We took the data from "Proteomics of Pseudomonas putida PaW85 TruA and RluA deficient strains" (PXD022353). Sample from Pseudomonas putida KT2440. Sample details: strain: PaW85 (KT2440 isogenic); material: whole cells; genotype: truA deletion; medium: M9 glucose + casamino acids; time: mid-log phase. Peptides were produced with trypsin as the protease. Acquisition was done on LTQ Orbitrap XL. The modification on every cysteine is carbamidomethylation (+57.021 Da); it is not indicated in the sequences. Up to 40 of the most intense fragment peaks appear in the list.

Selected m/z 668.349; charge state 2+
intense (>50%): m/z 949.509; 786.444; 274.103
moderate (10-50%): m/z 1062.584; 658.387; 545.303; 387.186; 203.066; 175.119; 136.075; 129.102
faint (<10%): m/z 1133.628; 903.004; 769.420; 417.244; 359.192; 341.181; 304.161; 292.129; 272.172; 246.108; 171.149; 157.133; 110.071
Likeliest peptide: SDALYQIQLER, 40%; SDALYQLQLER, 40%; SDALYQIQIER, 15%
Neutral mass: 1334.683 Da
What each peak is (first sequence):
m/z 136.075: imm(Y)
m/z 175.119: y1
m/z 203.066: b2
m/z 246.108: a3
m/z 274.103: b3
m/z 292.129: internal YQ
m/z 304.161: y2
m/z 359.192: a4
m/z 387.186: b4
m/z 417.244: y3
m/z 545.303: y4
m/z 658.387: y5
m/z 769.420: y6-NH3
m/z 786.444: y6
m/z 949.509: y7
m/z 1062.584: y8
m/z 1133.628: y9